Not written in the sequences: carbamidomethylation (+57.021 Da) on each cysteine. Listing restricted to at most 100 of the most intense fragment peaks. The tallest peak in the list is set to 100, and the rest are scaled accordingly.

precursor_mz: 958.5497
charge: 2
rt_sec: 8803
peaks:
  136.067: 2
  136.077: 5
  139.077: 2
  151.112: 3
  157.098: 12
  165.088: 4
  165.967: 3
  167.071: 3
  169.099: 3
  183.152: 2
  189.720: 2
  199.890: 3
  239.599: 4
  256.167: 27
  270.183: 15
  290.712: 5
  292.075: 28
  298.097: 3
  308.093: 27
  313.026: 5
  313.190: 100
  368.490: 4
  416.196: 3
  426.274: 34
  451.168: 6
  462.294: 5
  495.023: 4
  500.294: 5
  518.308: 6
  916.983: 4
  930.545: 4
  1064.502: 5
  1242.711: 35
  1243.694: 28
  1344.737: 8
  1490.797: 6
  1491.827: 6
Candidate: [Carbamyl]-IVGLFTPAEQLLETTLK, probability 0.40; or other, probability 0.60
Explained peaks: 157.10 is b1; 169.10 is int PA; 256.17 is b2; 270.18 is int VGL; 313.19 is b3; 426.27 is b4; 462.29 is y4; 1242.71 is y11

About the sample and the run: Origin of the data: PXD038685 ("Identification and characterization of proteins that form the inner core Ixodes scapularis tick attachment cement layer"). Organisms in this study: Ixodes scapularis and Oryctolagus cuniculus. Experimental condition: extract: urea protein extract, trypsin digest. The protease here was trypsin. Which instrument? Q Exactive HF.